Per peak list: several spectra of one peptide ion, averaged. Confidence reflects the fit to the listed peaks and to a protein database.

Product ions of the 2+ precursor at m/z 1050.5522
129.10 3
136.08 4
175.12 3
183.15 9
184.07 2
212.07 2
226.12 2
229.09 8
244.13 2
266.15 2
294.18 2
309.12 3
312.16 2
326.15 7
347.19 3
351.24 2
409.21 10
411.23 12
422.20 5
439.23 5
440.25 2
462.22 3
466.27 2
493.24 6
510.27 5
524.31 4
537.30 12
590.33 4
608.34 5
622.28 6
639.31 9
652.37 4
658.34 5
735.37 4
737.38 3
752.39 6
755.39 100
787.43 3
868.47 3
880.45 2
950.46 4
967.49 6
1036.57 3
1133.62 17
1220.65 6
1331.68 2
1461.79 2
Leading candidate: NNPIAELQSPPAIPPVDKAE
Chance of being right: 0.99
Modifications: none
Calculated mass: 2099.0899 Da
Matched intensity: 89%
Bond coverage: 14 of 19
Order not fixed by the main ion series: P11-A12, P15-V16, K18-E20
Peak assignments: b2-NH3 212.07, b2 229.09, internal DK 244.13, internal PPA 266.15, internal PPV 294.18, b3-NH3 309.12, internal PVD 312.16, b3 326.15, y3 347.19, internal PPVD 409.21, a4 411.23, b4-NH3 422.20, b4 439.23, internal PVDK 440.25, y4 462.22, b5-NH3 493.24, b5 510.27, internal PIAEL 524.31, internal PPVDK 537.30, internal PPVDKA 608.34, b6-NH3 622.28, b6 639.31, internal PIAELQ 652.37, y6 658.34, b7-NH3 735.37, y7-H2O 737.38, b7 752.39, y7 755.39, y8 868.47, b8 880.45, b9-NH3 950.46, b9 967.49, y10 1036.57, y11 1133.62, y12 1220.65, y13-NH3 1331.68, y14 1461.79

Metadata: Sample origin: Escherichia coli. Fragmentation used: HCD.